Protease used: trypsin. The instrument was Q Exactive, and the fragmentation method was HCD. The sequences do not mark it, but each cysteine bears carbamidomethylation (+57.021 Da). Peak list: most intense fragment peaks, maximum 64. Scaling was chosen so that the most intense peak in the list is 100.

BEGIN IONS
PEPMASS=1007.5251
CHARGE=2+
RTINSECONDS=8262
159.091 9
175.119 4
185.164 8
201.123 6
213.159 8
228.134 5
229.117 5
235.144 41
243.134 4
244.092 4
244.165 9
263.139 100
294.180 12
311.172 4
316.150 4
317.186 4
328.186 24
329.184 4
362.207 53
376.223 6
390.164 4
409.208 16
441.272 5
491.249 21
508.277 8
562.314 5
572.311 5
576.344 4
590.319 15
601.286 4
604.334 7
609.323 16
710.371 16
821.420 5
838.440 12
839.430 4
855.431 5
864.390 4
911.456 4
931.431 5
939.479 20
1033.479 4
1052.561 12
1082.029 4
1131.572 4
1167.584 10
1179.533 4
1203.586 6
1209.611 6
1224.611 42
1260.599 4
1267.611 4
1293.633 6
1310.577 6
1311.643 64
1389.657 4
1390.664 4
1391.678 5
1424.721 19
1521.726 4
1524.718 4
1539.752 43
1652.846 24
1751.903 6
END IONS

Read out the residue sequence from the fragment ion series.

Charge 2+ and m/z 1007.5251 put the neutral mass of the precursor at 2013.036 Da.

y ladder as read from the C-terminus, with water plus a proton (19.018) as the base:
y2 294.180: +275.162 = tentatively F + K, order unknown
y3 409.208: +115.028 = D
y4 508.277: +99.069 = V
y5 609.323: +101.046 = T
y6 710.371: +101.048 = T
y8 939.479: +229.108 = tentatively Q + T, order unknown
y9 1052.561: +113.082 = L/I
y10 1167.584: +115.023 = D
y11 1224.611: +57.027 = G
y12 1311.643: +87.032 = S
y13 1424.721: +113.078 = L/I
y14 1539.752: +115.031 = D
y15 1652.846: +113.094 = L/I
y16 1751.903: +99.057 = V
Step from the final y ion to the whole peptide (MH+): 262.14 = tentatively V + Y, order unknown

The b ladder begins at 1.007 (a proton) and is read from the N-terminus:
b2 263.139: +262.132 = tentatively V + Y, order unknown
b3 362.207: +99.068 = V
b5 590.319: +228.112 = tentatively D + L/I, or E + V, or M + P, order unknown

These steps get as far as <gap 262.132>VLDLSGDL<gap 229.108>TTVD<gap 275.162>, leaving the gaps open. Leu and Ile weigh the same, so both are written L.

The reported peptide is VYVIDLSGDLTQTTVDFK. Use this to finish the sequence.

Gap 262.132 -> VY (262.132)
Gap 229.108 -> TQ (229.106)
Gap 275.162 -> FK (275.163)
Peptide mass: 2013.031 Da (calculated).

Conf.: very high
Annotated peaks: 294.180 [y(2)], 409.208 [y(3)], 508.277 [y(4)], 609.323 [y(5)], 710.371 [y(6)], 939.479 [y(8)], 1052.561 [y(9)], 1167.584 [y(10)], 1224.611 [y(11)], 1311.643 [y(12)], 1424.721 [y(13)], 1539.752 [y(14)], 1652.846 [y(15)], 1751.903 [y(16)], 263.139 [b(2)], 362.207 [b(3)], 590.319 [b(5)], 491.249 [y(4)-NH3], 1293.633 [y(12)-H2O], 572.311 [b(5)-H2O], 235.144 [a(2)], 185.164 [internal VI-CO], 201.123 [internal LS], 213.159 [internal VI], 229.117 [internal ID], 316.150 [internal DLS], 328.186 [internal VID], 376.223 [internal YVI], 441.272 [internal VIDL]